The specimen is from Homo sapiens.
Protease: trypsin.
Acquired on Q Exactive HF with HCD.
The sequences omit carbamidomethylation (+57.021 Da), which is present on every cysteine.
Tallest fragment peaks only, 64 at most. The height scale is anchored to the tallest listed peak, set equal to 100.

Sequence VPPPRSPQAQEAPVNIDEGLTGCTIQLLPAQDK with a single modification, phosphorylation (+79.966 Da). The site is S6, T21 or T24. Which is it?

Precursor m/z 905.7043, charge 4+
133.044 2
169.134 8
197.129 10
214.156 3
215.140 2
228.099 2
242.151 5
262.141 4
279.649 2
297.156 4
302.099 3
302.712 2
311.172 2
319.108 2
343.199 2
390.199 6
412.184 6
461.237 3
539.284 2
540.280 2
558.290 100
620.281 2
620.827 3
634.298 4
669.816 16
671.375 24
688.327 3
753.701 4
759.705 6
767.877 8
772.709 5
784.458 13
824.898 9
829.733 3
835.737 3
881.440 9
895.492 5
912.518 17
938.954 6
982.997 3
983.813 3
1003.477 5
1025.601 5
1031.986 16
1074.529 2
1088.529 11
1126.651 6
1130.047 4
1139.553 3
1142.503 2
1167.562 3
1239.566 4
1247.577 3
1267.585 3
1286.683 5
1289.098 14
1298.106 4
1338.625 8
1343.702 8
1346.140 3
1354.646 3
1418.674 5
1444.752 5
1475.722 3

b12^2 at 669.816, b19^2 at 1031.986 and b20^2 at 1088.529 will fit S6 but will not fit T21. Modification at S6 explains b12^2 at 669.816, b19^2 at 1031.986 and b20^2 at 1088.529; modification at T24 does not. The site turns out to be S6: VPPPRS[Phospho]PQAQEAPVNIDEGLTGCTIQLLPAQDK.

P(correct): 0.95
Peaks accounted for: 262.14 -> y2, 390.20 -> y3, 461.24 -> y4, 558.29 -> y5, 279.65 -> y5^2, 671.38 -> y6, 784.46 -> y7, 912.52 -> y8, 1025.60 -> y9, 1126.65 -> y10, 1286.68 -> y11, 1343.70 -> y12, 1444.75 -> y13, 197.13 -> b2, 1267.59 -> b11, 634.30 -> b11^2, 1338.63 -> b12, 669.82 -> b12^2, 767.88 -> b14^2, 824.90 -> b15^2, 881.44 -> b16^2, 938.95 -> b17^2, 1003.48 -> b18^2, 1031.99 -> b19^2, 1088.53 -> b20^2, 1167.56 -> b22^2, 1247.58 -> b23^2, 1298.11 -> b24^2, 1354.65 -> b25^2, 1418.67 -> b26^2, 540.28 -> y5-H2O, 895.49 -> y8-NH3, 620.83 -> b12-H3PO4^2, 983.00 -> b19-H3PO4^2, 1130.05 -> b21-H2O^2, 1289.10 -> b24-H2O^2, 1346.14 -> b25-NH3^2, 169.13 -> a2, 214.16 -> IQ-CO internal, 215.14 -> LT internal, 242.15 -> IQ internal, 297.16 -> PQA internal, 302.10 -> DEG internal, 311.17 -> PVN internal, 319.11 -> TGC internal, 343.20 -> TIQ internal, 412.18 -> PAQD internal, 539.28 -> PVNID internal, 133.04 -> imm(C(cam))